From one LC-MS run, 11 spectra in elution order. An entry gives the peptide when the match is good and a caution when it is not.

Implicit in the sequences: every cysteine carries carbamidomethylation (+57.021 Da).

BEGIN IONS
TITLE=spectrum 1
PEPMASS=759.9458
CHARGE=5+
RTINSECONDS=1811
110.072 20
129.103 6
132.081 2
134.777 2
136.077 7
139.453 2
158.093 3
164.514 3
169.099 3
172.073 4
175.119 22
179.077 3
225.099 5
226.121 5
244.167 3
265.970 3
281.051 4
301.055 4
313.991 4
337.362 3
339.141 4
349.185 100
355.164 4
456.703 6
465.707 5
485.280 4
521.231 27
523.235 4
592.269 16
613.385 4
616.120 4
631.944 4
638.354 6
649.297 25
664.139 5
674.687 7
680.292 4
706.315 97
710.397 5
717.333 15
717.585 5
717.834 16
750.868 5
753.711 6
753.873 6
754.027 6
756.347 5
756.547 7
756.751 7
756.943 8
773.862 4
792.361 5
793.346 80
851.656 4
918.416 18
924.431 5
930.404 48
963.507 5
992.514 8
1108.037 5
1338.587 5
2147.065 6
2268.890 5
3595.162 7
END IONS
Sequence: GNYGPPVRRASEARMSSSSRDSESWDHSGGAGDSSR (90%)
Mods: none
Residues whose order the peaks leave open: G1-N2, Y3-R20, D21-D26, G32-D33
Peaks accounted for: 110.072 imm(H) | 136.077 imm(Y) | 158.093 y1-17 | 172.073 b2 | 175.119 y1 | 225.099 int HS | 339.141 int HSGG | 349.185 y3 | 456.703 y10-18^2 | 465.707 y10^2 | 521.231 y5 | 592.269 y6 | 649.297 y7 | 706.315 y8 | 756.347 parent-18^5 | 756.547 parent-17^5 | 756.751 parent-17^5 isotope | 793.346 y9 | 930.404 y10 | 2147.065 b20

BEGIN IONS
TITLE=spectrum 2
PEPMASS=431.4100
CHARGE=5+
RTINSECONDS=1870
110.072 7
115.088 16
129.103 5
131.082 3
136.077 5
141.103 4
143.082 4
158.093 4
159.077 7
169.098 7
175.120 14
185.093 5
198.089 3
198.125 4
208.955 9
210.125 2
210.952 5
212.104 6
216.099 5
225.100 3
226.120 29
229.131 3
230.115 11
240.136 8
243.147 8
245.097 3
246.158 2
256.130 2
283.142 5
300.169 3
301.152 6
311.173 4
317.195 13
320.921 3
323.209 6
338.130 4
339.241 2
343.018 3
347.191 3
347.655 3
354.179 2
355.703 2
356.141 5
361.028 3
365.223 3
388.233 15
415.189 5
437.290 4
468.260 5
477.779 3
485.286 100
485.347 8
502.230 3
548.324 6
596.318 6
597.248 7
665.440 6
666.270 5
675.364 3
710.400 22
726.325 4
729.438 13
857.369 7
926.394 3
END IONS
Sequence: MSHPSGPYSQASAAAPQPAAAR (90%)
Mods: none
Residues whose order the peaks leave open: M1-H3, P4-G6, S9-A15, P16-Q17
Peaks accounted for: 110.072 imm(H) | 115.088 int AA-28 | 131.082 int AS-28 | 136.077 imm(Y) | 141.103 int AP-28 | 143.082 int AA | 158.093 y1-17 | 159.077 int AS | 169.098 int AP | 175.120 y1 | 185.093 int PS | 198.089 int SQ-18 | 198.125 int PQ-28 | 212.104 int ASA-18 | 216.099 int SQ | 225.100 int SH | 226.120 int PQ | 229.131 y2-17 | 230.115 int ASA | 240.136 int AAP | 243.147 y5^2 | 246.158 y2 | 300.169 y3-17 | 301.152 int ASAA | 311.173 int AAAP | 317.195 y3 | 338.130 b3-18 | 347.191 y7-17^2 | 347.655 b7^2 | 355.703 y7^2 | 356.141 b3 | 388.233 y4 | 468.260 y5-17 | 485.286 y5 | 502.230 int PSGPY | 596.318 y6-17 | 597.248 b6 | 710.400 y7 | 857.369 b8 | 926.394 b9-18

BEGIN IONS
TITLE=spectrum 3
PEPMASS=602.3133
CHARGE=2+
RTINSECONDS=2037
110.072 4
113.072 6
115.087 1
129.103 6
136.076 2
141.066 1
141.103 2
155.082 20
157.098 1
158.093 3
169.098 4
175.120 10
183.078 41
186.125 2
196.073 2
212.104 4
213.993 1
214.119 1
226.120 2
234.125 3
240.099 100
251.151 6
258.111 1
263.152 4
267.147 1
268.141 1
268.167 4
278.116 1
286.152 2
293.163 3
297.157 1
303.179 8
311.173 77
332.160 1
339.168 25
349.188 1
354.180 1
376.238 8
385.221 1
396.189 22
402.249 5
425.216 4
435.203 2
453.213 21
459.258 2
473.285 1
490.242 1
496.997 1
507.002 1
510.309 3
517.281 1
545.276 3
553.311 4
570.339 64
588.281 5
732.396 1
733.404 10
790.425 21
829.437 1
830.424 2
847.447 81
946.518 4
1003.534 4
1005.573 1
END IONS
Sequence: (+42.01)-TGGVGGYPAVGAR (99%)
Mods: acetylation on the N-terminus
Residues whose order the peaks leave open: T1-G2, G11-A12
Peaks accounted for: 129.103 int GV-28 | 136.076 imm(Y) | 141.103 int PA-28 | 157.098 int GV | 158.093 y1-17 | 169.098 int PA | 175.120 y1 | 183.078 b2-18 | 214.119 int GGV | 240.099 b3-18 | 258.111 b3 | 268.167 int PAV | 278.116 int GGY | 286.152 y3-17 | 303.179 y3 | 332.160 int YPA | 339.168 b4-18 | 385.221 y4-17 | 396.189 b5-18 | 402.249 y4 | 453.213 b6-18 | 473.285 y5 | 553.311 y6-17 | 570.339 y6 | 733.404 y7 | 790.425 y8 | 830.424 y9-17 | 847.447 y9 | 946.518 y10 | 1003.534 y11

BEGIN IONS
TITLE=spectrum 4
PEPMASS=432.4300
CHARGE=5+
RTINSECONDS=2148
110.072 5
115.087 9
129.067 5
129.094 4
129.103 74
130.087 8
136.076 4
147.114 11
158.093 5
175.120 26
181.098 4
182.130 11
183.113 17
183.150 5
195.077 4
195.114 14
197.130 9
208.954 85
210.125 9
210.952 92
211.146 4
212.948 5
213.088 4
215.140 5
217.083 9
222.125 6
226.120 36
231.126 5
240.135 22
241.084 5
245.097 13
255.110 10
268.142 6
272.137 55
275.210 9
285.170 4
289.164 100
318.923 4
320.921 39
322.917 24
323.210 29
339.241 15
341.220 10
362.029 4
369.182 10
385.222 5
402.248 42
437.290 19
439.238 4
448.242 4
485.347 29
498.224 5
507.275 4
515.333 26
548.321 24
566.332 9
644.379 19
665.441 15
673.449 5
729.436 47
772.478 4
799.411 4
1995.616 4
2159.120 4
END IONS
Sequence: QRKQEELTDEEKEIINR (99%)
Mods: none
Residues whose order the peaks leave open: Q1-R2, K3-E6, L7-T8, D9-E11
Peaks accounted for: 158.093 y1-17 | 175.120 y1 | 268.142 b2-17 | 272.137 y2-17 | 285.170 b2 | 289.164 y2 | 385.222 y3-17 | 402.248 y3 | 448.242 b7-17^2 | 507.275 b8^2 | 515.333 y4 | 644.379 y5 | 772.478 y6 | 799.411 b6
Likely interfering peptide: QVLPQPM(+15.99)PIKK, 3+, precursor 432.26. Ions: 147.114 y1 | 275.210 y2 | 341.220 b3 | 485.347 y4 | 566.332 b5 | 729.436 y6

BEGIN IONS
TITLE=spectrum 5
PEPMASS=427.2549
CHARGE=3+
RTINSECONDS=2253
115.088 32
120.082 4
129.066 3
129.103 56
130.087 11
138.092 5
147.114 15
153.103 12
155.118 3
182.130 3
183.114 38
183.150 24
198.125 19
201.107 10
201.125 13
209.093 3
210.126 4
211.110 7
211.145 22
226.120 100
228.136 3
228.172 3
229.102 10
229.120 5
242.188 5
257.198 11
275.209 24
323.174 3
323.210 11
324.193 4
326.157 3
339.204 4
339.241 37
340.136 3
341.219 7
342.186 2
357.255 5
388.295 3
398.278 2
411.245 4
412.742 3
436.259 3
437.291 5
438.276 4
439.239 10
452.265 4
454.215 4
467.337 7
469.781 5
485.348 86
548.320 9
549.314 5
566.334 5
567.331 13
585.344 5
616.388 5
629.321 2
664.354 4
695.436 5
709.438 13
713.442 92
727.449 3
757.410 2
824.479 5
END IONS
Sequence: QVLPQPMPIKK picked at isotope +1 (75%); QVLPQ(+0.98)PMPIKK (10%)
Peaks accounted for under the best match: 129.103 y1-18 | 130.087 y1-17 | 147.114 y1 | 210.126 b2-18 | 211.110 b2-17 | 228.136 b2 | 257.198 y2-18 | 275.209 y2 | 323.174 int PQP | 323.210 b3-18 | 324.193 b3-17 | 326.157 int PMP | 339.204 int LPQ | 339.241 int PIK | 341.219 b3 | 342.186 int MPI | 388.295 y3 | 412.742 y7-17^2 | 436.259 int LPQP | 438.276 b4 | 439.239 int PMPI | 454.215 int PQPM | 467.337 y4-18 | 469.781 y8^2 | 485.348 y4 | 548.320 b5-18 | 566.334 b5 | 616.388 y5 | 664.354 int PQPMPI | 713.442 y6 | 824.479 y7-17

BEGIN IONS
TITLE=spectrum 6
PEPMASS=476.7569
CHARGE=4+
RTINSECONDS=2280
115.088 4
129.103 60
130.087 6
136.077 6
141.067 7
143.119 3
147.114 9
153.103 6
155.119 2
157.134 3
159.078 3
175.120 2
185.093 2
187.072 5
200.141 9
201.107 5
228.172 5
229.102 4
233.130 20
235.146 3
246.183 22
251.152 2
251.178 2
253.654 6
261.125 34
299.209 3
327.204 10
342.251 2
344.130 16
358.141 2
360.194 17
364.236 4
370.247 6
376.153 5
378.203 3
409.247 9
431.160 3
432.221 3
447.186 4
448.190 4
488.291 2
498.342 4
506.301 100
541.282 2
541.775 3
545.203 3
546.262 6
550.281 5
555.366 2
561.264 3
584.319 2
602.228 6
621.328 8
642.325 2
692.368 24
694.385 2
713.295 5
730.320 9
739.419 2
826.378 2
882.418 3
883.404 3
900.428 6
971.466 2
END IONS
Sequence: AKGLKPMDSNGLADPYVK (99%)
Mods: none
Residues whose order the peaks leave open: A1-K2, G3-L4, P6-G11
Peaks accounted for: 129.103 y1-18 | 130.087 y1-17 | 136.077 imm(Y) | 147.114 y1 | 159.078 int AD-28 | 187.072 int AD | 200.141 b2 | 201.107 int PM-28 | 228.172 y2-18 | 229.102 int PM | 233.130 int PY-28 | 246.183 y2 | 253.654 y4^2 | 261.125 int PY | 299.209 int KGL | 342.251 a4 | 344.130 int PMD | 360.194 int PYV | 370.247 b4 | 376.153 int DPY | 409.247 y3 | 431.160 int PMDS | 488.291 y4-18 | 498.342 b5 | 506.301 y4 | 541.282 b11-18^2 | 541.775 b11-17^2 | 545.203 int PMDSN | 550.281 b11^2 | 602.228 int PMDSNG | 621.328 y5 | 692.368 y6

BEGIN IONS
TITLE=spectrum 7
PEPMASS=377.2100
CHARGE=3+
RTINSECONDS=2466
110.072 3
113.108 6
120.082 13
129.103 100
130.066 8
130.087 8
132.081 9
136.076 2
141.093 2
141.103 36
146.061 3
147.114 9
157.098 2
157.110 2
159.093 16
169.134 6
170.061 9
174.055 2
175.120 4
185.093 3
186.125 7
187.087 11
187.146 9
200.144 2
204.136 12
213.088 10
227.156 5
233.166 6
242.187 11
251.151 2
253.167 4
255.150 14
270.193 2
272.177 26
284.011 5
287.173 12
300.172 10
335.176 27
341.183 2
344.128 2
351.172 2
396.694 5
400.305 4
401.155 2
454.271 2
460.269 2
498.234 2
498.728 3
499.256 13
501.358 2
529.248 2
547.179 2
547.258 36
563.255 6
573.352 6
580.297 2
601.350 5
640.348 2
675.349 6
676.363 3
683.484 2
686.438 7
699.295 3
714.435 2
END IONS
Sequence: (+42.01)-LWLKPDMGK (99%)
Mods: acetylation on the N-terminus
Residues whose order the peaks leave open: L1-L3, P5-D6
Peaks accounted for: 129.103 y1-18 | 130.087 y1-17 | 147.114 y1 | 159.093 imm(W) | 186.125 y2-18 | 204.136 y2 | 335.176 y3 | 341.183 int KPD | 344.128 int PDM | 454.271 int LKPD | 529.248 y5-18 | 547.258 y5 | 675.349 y6

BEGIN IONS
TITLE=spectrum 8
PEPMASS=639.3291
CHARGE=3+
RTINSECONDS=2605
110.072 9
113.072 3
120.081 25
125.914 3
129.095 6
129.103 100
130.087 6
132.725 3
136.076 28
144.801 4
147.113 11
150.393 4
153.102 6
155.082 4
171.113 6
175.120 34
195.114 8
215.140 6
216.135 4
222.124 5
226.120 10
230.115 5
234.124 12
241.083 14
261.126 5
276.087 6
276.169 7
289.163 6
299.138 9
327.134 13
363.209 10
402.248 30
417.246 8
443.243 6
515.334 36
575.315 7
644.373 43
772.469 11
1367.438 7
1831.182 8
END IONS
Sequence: (+42.01)-KQEELTDEEKEIINR (99%)
Mods: acetylation on the N-terminus
Residues whose order the peaks leave open: Q2-E9
Peaks accounted for: 171.113 b1 | 175.120 y1 | 289.163 y2 | 402.248 y3 | 515.334 y4 | 644.373 y5 | 772.469 y6

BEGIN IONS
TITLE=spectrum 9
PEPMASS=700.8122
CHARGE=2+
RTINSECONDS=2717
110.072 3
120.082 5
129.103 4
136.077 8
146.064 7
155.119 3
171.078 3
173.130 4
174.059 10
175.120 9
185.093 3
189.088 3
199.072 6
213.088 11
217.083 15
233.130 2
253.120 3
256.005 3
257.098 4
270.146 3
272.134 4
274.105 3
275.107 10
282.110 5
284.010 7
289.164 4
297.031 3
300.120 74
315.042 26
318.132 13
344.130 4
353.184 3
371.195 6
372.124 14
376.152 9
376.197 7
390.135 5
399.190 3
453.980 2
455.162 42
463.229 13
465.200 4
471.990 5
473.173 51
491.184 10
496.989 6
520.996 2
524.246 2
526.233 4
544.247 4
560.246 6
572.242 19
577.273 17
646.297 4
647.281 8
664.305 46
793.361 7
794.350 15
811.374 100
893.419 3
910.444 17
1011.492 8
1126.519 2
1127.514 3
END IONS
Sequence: (+42.01)-MTDTVFSNSSNR (99%)
Mods: acetylation on the N-terminus
Residues whose order the peaks leave open: none
Peaks accounted for: 120.082 imm(F) | 146.064 a1 | 174.059 b1 | 175.120 y1 | 189.088 int TD-28 | 199.072 int TD-18 | 217.083 int TD | 257.098 b2-18 | 272.134 y2-17 | 275.107 b2 | 289.164 y2 | 300.120 int TDT-18 | 318.132 int TDT | 372.124 b3-18 | 376.197 y3 | 390.135 b3 | 463.229 y4 | 473.173 b4-18 | 491.184 b4 | 560.246 y5-17 | 572.242 b5-18 | 577.273 y5 | 646.297 y6-18 | 647.281 y6-17 | 664.305 y6 | 793.361 y7-18 | 794.350 y7-17 | 811.374 y7 | 893.419 y8-17 | 910.444 y8 | 1011.492 y9 | 1126.519 y10 | 1127.514 y10 isotope

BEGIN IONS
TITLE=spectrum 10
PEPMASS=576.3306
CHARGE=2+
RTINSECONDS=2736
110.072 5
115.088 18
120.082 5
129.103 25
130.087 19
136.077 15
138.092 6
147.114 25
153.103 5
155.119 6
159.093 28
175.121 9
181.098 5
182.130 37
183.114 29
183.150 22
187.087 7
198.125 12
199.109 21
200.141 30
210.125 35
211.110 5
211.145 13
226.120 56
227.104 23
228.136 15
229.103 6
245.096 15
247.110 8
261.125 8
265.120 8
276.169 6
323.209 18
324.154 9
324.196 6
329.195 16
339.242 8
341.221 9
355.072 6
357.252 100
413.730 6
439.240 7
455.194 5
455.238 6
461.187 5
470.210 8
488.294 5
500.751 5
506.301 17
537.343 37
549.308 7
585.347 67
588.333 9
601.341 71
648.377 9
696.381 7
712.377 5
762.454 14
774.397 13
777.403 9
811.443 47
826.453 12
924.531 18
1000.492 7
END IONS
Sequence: QVLPQ(+0.98)PMPIK (99%)
Mods: deamidation on Q5
Residues whose order the peaks leave open: Q1-V2, P4-Q5, P8-I9
Peaks accounted for: 129.103 y1-18 | 130.087 y1-17 | 147.114 y1 | 200.141 a2 | 210.125 b2-18 | 211.110 b2-17 | 228.136 b2 | 323.209 b3-18 | 324.196 b3-17 | 339.242 y3-18 | 341.221 b3 | 357.252 y3 | 439.240 int PMPI | 488.294 y4 | 549.308 b5-18 | 585.347 y5 | 777.403 b7-18 | 811.443 y7 | 924.531 y8

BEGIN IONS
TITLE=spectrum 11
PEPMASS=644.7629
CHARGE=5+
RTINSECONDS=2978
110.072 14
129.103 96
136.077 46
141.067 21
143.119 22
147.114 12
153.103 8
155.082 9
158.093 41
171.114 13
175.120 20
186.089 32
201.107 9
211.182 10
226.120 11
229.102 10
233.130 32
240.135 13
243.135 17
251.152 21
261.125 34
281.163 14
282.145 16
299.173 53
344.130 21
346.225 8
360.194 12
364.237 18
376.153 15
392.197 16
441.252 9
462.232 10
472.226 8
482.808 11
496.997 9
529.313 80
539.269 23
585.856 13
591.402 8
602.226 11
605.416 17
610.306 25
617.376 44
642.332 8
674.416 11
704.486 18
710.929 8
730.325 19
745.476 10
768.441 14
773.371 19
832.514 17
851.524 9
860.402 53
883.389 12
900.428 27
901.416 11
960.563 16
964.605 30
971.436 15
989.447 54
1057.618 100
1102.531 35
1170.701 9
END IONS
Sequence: GLKPMDSNGLADPYVKLHLLPGASKSNKLR (90%)
Mods: none
Residues whose order the peaks leave open: G1-L2, K3-D6, S7-G9, L10-D12, P13-L17, H18-L19, G22-A23, S26-L29
Peaks accounted for: 110.072 imm(H) | 136.077 imm(Y) | 143.119 a2 | 153.103 b2-18 | 158.093 y1-17 | 171.114 b2 | 175.120 y1 | 226.120 int PGA | 344.130 int PMD | 360.194 int PYV | 364.237 y6-18^2 | 376.153 int DPY | 472.226 int KPMD | 529.313 y10^2 | 585.856 y11^2 | 602.226 int PMDSNG | 617.376 y5 | 642.332 b6 | 674.416 y18^3 | 710.929 y13^2 | 745.476 y6 | 832.514 y7 | 900.428 b9 | 960.563 y9 | 1057.618 y10 | 1170.701 y11

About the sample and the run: The sample was obtained from Homo sapiens. The digest was prepared with trypsin. Method used for fragmentation: HCD.